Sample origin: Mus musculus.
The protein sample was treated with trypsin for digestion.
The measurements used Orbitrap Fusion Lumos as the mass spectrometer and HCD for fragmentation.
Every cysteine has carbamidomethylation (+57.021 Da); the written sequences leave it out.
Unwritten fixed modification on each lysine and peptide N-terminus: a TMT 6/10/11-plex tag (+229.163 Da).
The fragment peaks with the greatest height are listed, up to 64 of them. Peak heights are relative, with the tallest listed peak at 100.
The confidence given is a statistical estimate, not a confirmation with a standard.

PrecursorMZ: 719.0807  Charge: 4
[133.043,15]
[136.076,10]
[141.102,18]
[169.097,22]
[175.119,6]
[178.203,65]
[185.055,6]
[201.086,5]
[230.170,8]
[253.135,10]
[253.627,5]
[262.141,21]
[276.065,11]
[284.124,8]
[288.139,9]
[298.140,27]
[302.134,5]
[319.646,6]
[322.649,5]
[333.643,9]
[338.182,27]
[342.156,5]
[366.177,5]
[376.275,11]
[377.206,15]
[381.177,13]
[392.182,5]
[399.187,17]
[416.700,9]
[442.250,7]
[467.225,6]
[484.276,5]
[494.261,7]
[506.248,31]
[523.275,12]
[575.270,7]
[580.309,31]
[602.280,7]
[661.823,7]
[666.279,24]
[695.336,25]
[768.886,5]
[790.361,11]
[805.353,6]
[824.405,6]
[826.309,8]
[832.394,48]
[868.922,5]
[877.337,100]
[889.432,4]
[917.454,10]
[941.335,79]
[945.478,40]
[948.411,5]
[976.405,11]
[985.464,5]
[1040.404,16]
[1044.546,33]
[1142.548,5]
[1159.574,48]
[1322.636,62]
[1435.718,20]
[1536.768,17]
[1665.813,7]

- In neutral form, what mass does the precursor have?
  That works out to 2872.294 Da: (m/z − 1.00728) × 4.

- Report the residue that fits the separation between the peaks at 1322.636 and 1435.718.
  Measured gap 113.082 versus residue mass 113.084: a match to leucine or isoleucine (L/I).

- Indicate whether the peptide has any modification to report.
  Yes; oxidation on M1.

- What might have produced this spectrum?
  * M(+15.99)ECCDVPAETLYDVLHDIEYR, 99%

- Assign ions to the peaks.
  133.043 (immonium C(cam)) | 136.076 (immonium Y) | 141.102 (internal-PA-28) | 169.097 (internal-PA) | 175.119 (y1) | 201.086 (internal-AE) | 230.170 (cleaved tag) | 276.065 (internal-CD) | 284.124 (internal-AET-18) | 298.140 (internal-PAE) | 302.134 (internal-AET) | 338.182 (y2) | 366.177 (internal-LHD) | 377.206 (b1) | 392.182 (internal-LYD) | 399.187 (internal-PAET) | 416.700 (y6(2+)) | 442.250 (b2-64) | 467.225 (y3) | 506.248 (b2) | 580.309 (y4) | 602.280 (b3-64) | 661.823 (y10(2+)) | 666.279 (b3) | 695.336 (y5) | 768.886 (y12(2+)) | 824.405 (y13-18(2+)) | 826.309 (b4) | 832.394 (y6) | 868.922 (y14(2+)) | 877.337 (b5-64) | 917.454 (y15(2+)) | 941.335 (b5) | 945.478 (y7) | 976.405 (b6-64) | 1040.404 (b6) | 1044.546 (y8) | 1142.548 (y9-17) | 1159.574 (y9) | 1322.636 (y10) | 1435.718 (y11) | 1536.768 (y12) | 1665.813 (y13)

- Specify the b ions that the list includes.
  b1, b2, b3, b4, b5 and b6.

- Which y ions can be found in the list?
  y1, y2, y3, y4, y5, y6, y7, y8, y9, y10, y11, y12, y13, y14 and y15.

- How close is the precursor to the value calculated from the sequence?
  Calculation gives m/z 719.0803, hence an error of +0.6 ppm.

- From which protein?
  START domain-containing protein 10 (Stard10, Q9JMD3), residues 72 to 92.